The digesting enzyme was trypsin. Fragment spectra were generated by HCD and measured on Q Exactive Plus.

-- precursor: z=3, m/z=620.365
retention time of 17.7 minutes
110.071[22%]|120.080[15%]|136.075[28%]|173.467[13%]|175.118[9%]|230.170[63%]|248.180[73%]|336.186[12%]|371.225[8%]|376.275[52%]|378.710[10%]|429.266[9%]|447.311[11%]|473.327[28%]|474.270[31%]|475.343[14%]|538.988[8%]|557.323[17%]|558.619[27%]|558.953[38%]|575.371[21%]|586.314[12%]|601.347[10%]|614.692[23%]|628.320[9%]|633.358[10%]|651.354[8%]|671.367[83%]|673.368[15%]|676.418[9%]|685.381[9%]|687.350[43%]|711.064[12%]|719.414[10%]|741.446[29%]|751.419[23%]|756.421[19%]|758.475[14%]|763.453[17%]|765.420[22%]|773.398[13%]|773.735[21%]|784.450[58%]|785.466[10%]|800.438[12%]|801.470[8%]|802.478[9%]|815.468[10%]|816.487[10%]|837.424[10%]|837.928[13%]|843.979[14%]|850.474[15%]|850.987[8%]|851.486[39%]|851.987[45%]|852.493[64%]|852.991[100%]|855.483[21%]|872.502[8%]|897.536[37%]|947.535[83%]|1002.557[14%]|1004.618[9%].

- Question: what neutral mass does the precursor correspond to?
  The neutral mass is 1858.073 Da, from (m/z − 1.00728) × 3.

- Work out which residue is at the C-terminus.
  Lysine, i.e. K.

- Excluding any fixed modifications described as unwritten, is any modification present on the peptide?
  Yes - a TMT 6/10/11-plex tag on the N-terminus and a TMT 6/10/11-plex tag on K12.

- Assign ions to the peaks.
  376.275 is y_1; 758.475 is y_4; 429.266 is y_5^2+; 1004.618 is y_6; 586.314 is b_3; 685.381 is b_4; 756.421 is b_5; 855.483 is b_6; 1002.557 is b_7; 741.446 is y_4-NH3; 371.225 is y_4-NH3^2+; 614.692 is prec-NH3^3+; 120.080 is F immonium; 230.170 is whole tag

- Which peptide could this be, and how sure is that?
  (tmt)-NQNVAVFVPERK(tmt) (confident)

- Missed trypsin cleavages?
  1 missed: after R11.

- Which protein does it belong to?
  Eukaryotic translation initiation factor 2A (CTHT_0017410, G0S2J1, Chaetomium thermophilum), residues 184 to 195.

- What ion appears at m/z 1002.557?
  m/z 1002.557 represents b_7, namely the first 7 residues (NQNVAVF), charge 1+.

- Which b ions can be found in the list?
  b3, b4, b5, b6 and b7.